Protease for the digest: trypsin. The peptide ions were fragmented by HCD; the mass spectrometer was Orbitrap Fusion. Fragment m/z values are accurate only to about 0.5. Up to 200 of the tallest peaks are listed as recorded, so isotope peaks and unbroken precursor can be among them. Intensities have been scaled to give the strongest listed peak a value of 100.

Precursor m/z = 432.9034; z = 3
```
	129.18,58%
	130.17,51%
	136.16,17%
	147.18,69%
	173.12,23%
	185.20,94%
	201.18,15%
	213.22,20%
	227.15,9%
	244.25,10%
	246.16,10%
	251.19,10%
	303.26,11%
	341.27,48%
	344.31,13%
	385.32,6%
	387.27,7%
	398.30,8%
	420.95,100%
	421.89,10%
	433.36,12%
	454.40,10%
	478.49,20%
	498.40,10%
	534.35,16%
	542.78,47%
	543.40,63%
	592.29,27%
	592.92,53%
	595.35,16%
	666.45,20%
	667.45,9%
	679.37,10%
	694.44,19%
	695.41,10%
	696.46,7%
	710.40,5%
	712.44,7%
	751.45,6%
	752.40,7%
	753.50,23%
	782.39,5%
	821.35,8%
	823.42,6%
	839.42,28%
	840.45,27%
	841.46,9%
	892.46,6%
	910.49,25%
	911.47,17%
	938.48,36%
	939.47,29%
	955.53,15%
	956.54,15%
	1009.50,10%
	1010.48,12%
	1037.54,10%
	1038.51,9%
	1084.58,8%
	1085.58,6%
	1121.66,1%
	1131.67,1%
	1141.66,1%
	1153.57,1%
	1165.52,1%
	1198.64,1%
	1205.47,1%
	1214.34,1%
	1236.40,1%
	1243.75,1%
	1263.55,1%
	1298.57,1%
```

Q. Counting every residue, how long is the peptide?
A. Length: 11 residues.

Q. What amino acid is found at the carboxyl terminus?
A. K, that is, lysine.

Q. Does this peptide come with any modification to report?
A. No reportable modification.

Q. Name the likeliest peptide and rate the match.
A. LVEDFRSFGVK
Est. probability: 99%
Not ruled out: none

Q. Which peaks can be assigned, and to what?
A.
129.18 y1-H2O
147.18 y1
185.20 a2
213.22 b2
246.16 y2
303.26 y3
420.95 y7^2
478.49 y8^2
542.78 y9^2
592.29 y10^2
823.42 y7-NH3
955.53 y8
1084.58 y9
1085.58 y9 13C

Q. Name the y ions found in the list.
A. y1, y2, y3, y7, y8, y9 and y10.

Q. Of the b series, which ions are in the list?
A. b2.

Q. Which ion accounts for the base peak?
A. That peak, m/z 420.95, is y7^2: the last 7 residues (FRSFGVK), charge 2+.

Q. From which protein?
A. Midasin (Mdn1, A2ANY6), residues 2194 to 2204.